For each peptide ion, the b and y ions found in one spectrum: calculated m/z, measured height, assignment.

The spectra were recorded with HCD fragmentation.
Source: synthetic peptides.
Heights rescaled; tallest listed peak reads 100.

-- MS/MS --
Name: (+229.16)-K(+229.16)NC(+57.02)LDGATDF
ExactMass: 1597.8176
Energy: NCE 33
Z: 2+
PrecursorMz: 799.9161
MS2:
166.086 = 3.0% [y1], 281.113 = 4.0% [y2],
382.161 = 2.0% [y3], 545.310 = 100.0% [b5(2+)],
573.821 = 28.0% [b6(2+)], 587.428 = 4.0% [b1],
609.339 = 33.0% [b7(2+)], 659.863 = 17.0% [b8(2+)],
701.471 = 2.0% [b2], 717.377 = 64.0% [b9(2+)],
861.502 = 2.0% [b3], 974.586 = 2.0% [b4],
1089.613 = 4.0% [b5], 1146.634 = 2.0% [b6],
1217.671 = 3.0% [b7]

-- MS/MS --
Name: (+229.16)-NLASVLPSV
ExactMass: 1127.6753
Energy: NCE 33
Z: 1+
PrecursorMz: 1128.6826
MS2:
302.171 = 9.0% [y3], 344.213 = 19.0% [b1],
415.255 = 3.0% [y4], 457.297 = 26.0% [b2],
528.334 = 38.0% [b3], 615.366 = 84.0% [b4],
714.435 = 100.0% [b5], 827.519 = 82.0% [b6],
1011.604 = 2.0% [b8]

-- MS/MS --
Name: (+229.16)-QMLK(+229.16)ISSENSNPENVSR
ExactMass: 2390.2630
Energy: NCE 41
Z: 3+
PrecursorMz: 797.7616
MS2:
175.119 = 74.0% [y1], 262.151 = 26.0% [y2],
358.229 = 100.0% [b1], 361.219 = 12.0% [y3],
475.262 = 59.0% [y4], 480.309 = 78.0% [b4(2+)],
489.269 = 69.0% [b2], 536.851 = 23.0% [b5(2+)],
580.367 = 20.0% [b6(2+)], 602.353 = 44.0% [b3],
688.405 = 29.0% [b8(2+)], 701.358 = 71.0% [y6],
745.426 = 33.0% [b9(2+)], 788.942 = 26.0% [b10(2+)],
815.401 = 14.0% [y7], 845.964 = 46.0% [b11(2+)],
902.433 = 21.0% [y8], 1017.528 = 22.0% [y16(2+)],
1232.550 = 20.0% [y11], 1319.582 = 34.0% [y12]

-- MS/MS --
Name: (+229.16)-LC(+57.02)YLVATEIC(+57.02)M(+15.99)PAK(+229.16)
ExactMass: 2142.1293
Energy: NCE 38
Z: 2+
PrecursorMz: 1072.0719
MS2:
343.254 = 53.0% [b1], 376.276 = 66.0% [y1],
447.313 = 7.0% [y2], 503.285 = 61.0% [b2],
544.366 = 100.0% [y3], 666.348 = 66.0% [b3],
691.401 = 4.0% [y4], 779.432 = 83.0% [b4],
878.501 = 54.0% [b5], 949.538 = 27.0% [b6],
964.516 = 1.0% [y6], 1050.586 = 12.0% [b7],
1179.628 = 15.0% [b8], 1292.712 = 8.0% [b9],
1364.712 = 1.0% [y10], 1452.743 = 3.0% [b10]

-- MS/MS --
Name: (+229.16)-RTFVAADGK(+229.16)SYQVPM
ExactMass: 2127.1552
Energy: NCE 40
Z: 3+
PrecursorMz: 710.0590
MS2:
150.058 = 3.0% [y1], 193.639 = 2.0% [b1(2+)],
244.163 = 3.0% [b2(2+)], 247.111 = 100.0% [y2],
317.697 = 2.0% [b3(2+)], 346.180 = 2.0% [y3],
367.232 = 6.0% [b4(2+)], 386.271 = 9.0% [b1],
402.750 = 10.0% [b5(2+)], 438.269 = 4.0% [b6(2+)],
495.782 = 26.0% [b7(2+)], 524.293 = 3.0% [b8(2+)],
634.387 = 5.0% [b3], 702.922 = 12.0% [b9(2+)],
733.456 = 7.0% [b4], 746.438 = 15.0% [b10(2+)],
804.493 = 4.0% [b5], 827.969 = 22.0% [b11(2+)],
875.530 = 4.0% [b6], 891.999 = 22.0% [b12(2+)],
990.557 = 24.0% [b7]

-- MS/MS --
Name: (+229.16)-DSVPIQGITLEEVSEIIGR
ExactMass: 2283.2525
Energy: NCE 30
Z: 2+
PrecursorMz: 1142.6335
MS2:
175.119 = 3.0% [y1], 232.140 = 5.0% [y2],
345.197 = 17.0% [b1], 432.229 = 27.0% [b2],
458.309 = 7.0% [y4], 531.298 = 100.0% [b3],
587.351 = 1.0% [y5], 628.350 = 4.0% [b4],
674.383 = 4.0% [y6], 741.434 = 9.0% [b5],
773.452 = 4.0% [y7], 869.493 = 7.0% [b6],
877.488 = 3.0% [y16(2+)], 902.494 = 4.0% [y8],
926.514 = 3.0% [b7], 1031.537 = 3.0% [y9],
1039.599 = 4.0% [b8], 1140.646 = 2.0% [b9],
1245.668 = 5.0% [y11], 1253.730 = 1.0% [b10],
1358.753 = 1.0% [y12], 1382.773 = 2.0% [b11],
1415.774 = 6.0% [y13], 1511.815 = 1.0% [b12],
1543.833 = 3.0% [y14], 1753.969 = 16.0% [y16]

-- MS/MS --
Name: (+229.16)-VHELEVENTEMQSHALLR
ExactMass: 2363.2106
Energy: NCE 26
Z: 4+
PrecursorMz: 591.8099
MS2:
175.119 = 4.2% [y1], 233.652 = 4.2% [b2(2+)],
298.174 = 41.7% [b3(2+)], 354.716 = 45.8% [b4(2+)],
419.237 = 100.0% [b5(2+)], 466.298 = 16.7% [b2],
468.771 = 25.0% [b6(2+)], 472.324 = 8.3% [y4],
478.261 = 8.3% [y8(2+)], 509.924 = 4.2% [y13(3+)],
533.293 = 25.0% [b7(2+)], 542.782 = 8.3% [y9(2+)],
590.314 = 8.3% [b8(2+)], 593.306 = 20.8% [y10(2+)],
595.340 = 25.0% [b3], 640.838 = 8.3% [b9(2+)],
650.327 = 37.5% [y11(2+)], 705.359 = 8.3% [b10(2+)],
708.424 = 4.2% [b4], 714.849 = 58.3% [y12(2+)],
764.383 = 45.8% [y13(2+)], 824.474 = 8.3% [y7],
828.904 = 33.3% [y14(2+)], 837.467 = 12.5% [b5],
885.446 = 8.3% [y15(2+)], 955.514 = 4.2% [y8]